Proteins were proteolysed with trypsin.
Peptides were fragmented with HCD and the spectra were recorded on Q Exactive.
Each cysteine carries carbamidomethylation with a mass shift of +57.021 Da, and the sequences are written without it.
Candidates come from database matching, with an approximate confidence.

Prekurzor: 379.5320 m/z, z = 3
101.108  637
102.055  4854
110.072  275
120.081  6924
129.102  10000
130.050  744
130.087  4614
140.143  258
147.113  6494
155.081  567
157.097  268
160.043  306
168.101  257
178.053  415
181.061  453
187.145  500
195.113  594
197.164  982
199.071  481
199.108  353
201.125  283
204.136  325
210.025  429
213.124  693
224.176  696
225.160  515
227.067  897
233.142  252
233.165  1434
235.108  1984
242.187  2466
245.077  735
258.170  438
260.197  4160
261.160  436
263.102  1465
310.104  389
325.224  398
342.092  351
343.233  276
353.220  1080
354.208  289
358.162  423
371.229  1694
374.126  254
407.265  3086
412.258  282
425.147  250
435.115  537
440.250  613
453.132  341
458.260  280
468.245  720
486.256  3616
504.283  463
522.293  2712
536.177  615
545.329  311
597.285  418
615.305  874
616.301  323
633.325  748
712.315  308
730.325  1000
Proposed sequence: KLEDEDFLK (confident)
PTMs: none | Precursor mass error: -1.7 ppm | Backbone bonds with an ion: 7 of 8 | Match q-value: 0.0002 | Observed mass: 1135.574 Da
Peak labels: 101.108 a1+, 102.055 imm. E, 120.081 imm. F, 129.102 y1-H2O+, 130.087 y1-NH3+, 147.113 y1+, 204.136 y3++, 224.176 b2-H2O+, 225.160 b2-NH3+, 227.067 ED-H2O internal, 233.165 FL-CO internal, 235.108 DF-CO internal, 242.187 b2+, 245.077 ED internal, 260.197 y2+, 261.160 FL internal, 263.102 DF internal, 343.233 a3+, 353.220 b3-H2O+, 358.162 LED internal, 371.229 b3+, 407.265 y3+, 458.260 a4+, 468.245 b4-H2O+, 486.256 b4+, 504.283 y4-H2O+, 522.293 y4+, 597.285 b5-H2O+, 615.305 b5+, 633.325 y5-H2O+, 712.315 b6-H2O+, 730.325 b6+